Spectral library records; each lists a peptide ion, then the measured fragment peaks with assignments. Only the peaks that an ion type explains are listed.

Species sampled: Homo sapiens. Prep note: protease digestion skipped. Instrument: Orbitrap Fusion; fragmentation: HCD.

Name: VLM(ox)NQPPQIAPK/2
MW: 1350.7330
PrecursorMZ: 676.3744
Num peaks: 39
101.0707 5 immonium Q
129.1021 5 y1-H2O
147.1127 3 y1
185.1647 11 a2
213.1597 11 b2
226.1187 9 int QP
226.1548 4 y2-H2O
244.1657 26 y2
261.1267 4 int LM(ox)
262.0858 7 int M(ox)N
315.2029 14 y3
323.1715 13 int QPP
339.2027 4 int PQI
360.1956 9 b3
375.1693 2 int LM(ox)N
390.1444 8 int M(ox)NQ
410.2402 5 b4-CH4SO
428.2867 4 y4
436.2563 12 int PPQI
474.2378 4 b4
503.2292 2 int LM(ox)NQ
507.2931 22 int PPQIA
538.3003 4 y10-CH4SO++
570.2985 9 y10++
585.2707 6 b5-NH3
602.2975 25 b5
626.8390 2 y11++
644.3767 4 p-CH4SO++
653.3990 11 y6
667.8621 5 p-NH3++
750.4515 100 y7
861.4844 6 y8-NH3
878.5096 4 y8
975.5279 3 y9-NH3
992.5532 16 y9
1037.5446 6 b9
1075.5924 3 y10-CH4SO
1108.5815 9 b10
1139.5880 5 y10
Probability: 99%

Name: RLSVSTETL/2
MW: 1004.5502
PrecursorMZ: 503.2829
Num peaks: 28
84.0442 9 immonium E-H2O
86.0963 53 immonium L/I
102.0548 15 immonium E
132.1018 41 y1
213.0872 4 int TE-H2O
215.1392 7 y2-H2O
231.0977 4 int TE
233.1498 47 y2
253.1662 4 b2-NH3
357.2247 10 b3
378.2064 5 b7-H2O++
387.2115 4 b7++
428.2986 8 a4
428.7305 10 b8-H2O++
437.7356 30 b8++
456.2934 13 b4
494.2778 58 p-H2O++
515.3307 4 a5
525.3151 8 b5-H2O
543.3256 13 b5
616.3782 11 a6
626.3626 15 b6-H2O
644.3734 20 b6
745.4207 31 a7
773.4156 100 b7
846.4688 9 a8
856.4528 13 b8-H2O
874.4636 41 b8
Probability: 99%

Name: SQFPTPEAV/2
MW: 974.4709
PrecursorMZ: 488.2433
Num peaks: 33
84.0442 7 immonium E-H2O
101.0708 3 immonium Q
102.0547 7 immonium E
118.0860 100 y1
120.0806 14 immonium F
171.1126 15 y2-H2O
181.0970 10 int PT-H2O
188.1029 3 a2
189.1233 64 y2
199.0713 9 b2-NH3
199.1076 41 int PT
209.0922 4 int PE-H2O
216.0979 91 b2
217.1336 5 int FP-CO
227.1026 53 int PE
245.1286 7 int FP
298.1398 22 int PEA
328.1656 6 int FPT-H2O
346.1763 12 int FPT
363.1662 35 b3
397.2080 7 y4-H2O
415.2190 45 y4
425.2033 17 int PTPE
460.2194 4 b4
479.2330 3 p-H2O++
496.2391 5 int PTPEA
516.2657 5 y5
543.2560 7 b5-H2O
561.2666 20 b5
613.3187 14 y6
760.3826 5 y7
787.3612 13 b7
858.3968 9 b8
Probability: 99%

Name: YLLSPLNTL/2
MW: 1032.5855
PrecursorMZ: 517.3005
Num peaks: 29
86.0961 100 immonium L/I
87.0549 7 immonium N
132.1016 31 y1
136.0754 37 immonium Y
183.1490 6 int PL-CO
199.1803 10 int LL-CO
201.1234 5 int LS
211.1440 5 int PL
215.1389 11 y2-H2O
216.0978 4 int NT
227.1753 6 int LL
233.1495 17 y2
249.1597 32 a2
277.1548 24 b2
325.1873 8 int PLN
329.1823 6 y3-H2O
390.2394 6 b3
477.2718 11 b4
508.2953 21 p-H2O++
539.3206 7 y5-H2O
540.3055 5 y5-NH3
557.3307 18 y5
626.3520 7 y6-H2O
644.3610 5 y6
687.4084 5 b6
739.4368 12 y7-H2O
801.4528 9 b7
885.4704 4 b8-NH3
902.4944 9 b8
Probability: 99%

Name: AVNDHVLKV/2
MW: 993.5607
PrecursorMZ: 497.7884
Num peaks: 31
84.0807 34 immonium K-NH3
86.0963 17 immonium L/I
87.0552 6 immonium N
110.0712 41 immonium H
118.0862 13 y1
143.1179 100 a2
171.1129 27 b2
209.1399 8 int HV-CO
229.1550 6 y2-NH3
237.1350 11 int HV
242.1867 6 int LK
246.1815 22 y2
253.0935 10 int DH
352.1622 11 int DHV
359.2659 9 y3
367.1366 42 int NDH
412.7360 15 y7++
439.2487 11 b8++
462.2693 6 y8++
466.2051 36 int VNDH
488.7830 7 p-H2O++
489.2790 8 p-NH3++
509.2477 15 a5
537.2428 20 b5
595.3944 9 y5
608.3145 9 a6
636.3113 31 b6
710.4196 6 y6
749.3949 35 b7
806.4539 5 y7-H2O
824.4629 40 y7
Probability: 99%